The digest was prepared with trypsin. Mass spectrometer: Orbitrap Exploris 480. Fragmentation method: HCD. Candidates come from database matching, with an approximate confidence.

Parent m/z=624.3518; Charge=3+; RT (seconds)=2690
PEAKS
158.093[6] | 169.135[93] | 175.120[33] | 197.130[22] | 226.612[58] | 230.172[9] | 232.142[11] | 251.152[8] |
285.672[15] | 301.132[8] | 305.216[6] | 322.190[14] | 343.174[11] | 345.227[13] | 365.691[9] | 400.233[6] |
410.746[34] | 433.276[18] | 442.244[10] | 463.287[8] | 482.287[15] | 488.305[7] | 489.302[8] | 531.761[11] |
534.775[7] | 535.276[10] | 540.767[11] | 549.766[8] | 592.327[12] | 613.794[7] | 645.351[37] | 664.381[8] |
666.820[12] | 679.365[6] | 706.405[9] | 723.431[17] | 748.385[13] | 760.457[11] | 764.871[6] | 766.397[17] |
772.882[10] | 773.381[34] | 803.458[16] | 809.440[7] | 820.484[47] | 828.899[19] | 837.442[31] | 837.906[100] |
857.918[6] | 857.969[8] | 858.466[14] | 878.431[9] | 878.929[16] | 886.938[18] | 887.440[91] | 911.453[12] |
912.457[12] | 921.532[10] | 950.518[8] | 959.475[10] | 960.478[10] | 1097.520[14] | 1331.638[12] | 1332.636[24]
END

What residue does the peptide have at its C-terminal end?
Arginine [R].

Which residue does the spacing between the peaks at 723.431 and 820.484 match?
Between the peaks lies a gap of 97.053, matching proline (P), for which the residue mass is 97.053.

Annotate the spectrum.
ion	m/z
y1 +R	175.12
y6	723.43
y7 +P	820.48
y7²⁺	410.75
y8 +T	921.53
b2 +[+304.2071]-AS	463.29
b3 +E	592.33
b4 +S	679.37
b5 +S	766.40
b7 +AL	950.52
y1-NH3	158.09
y6-NH3	706.41
y7-NH3	803.46
b5-H2O	748.39
tag ion	305.22

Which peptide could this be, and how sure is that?
[+304.2071]-ASESSALTPPTPRPR
Estimated confidence: 99%
Alternative assignments: none

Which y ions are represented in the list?
y1, y6, y7 and y8.

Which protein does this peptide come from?
MICAL-like protein 1 (Micall1, Q8BGT6), residues 304 to 318.

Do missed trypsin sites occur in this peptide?
No missed sites.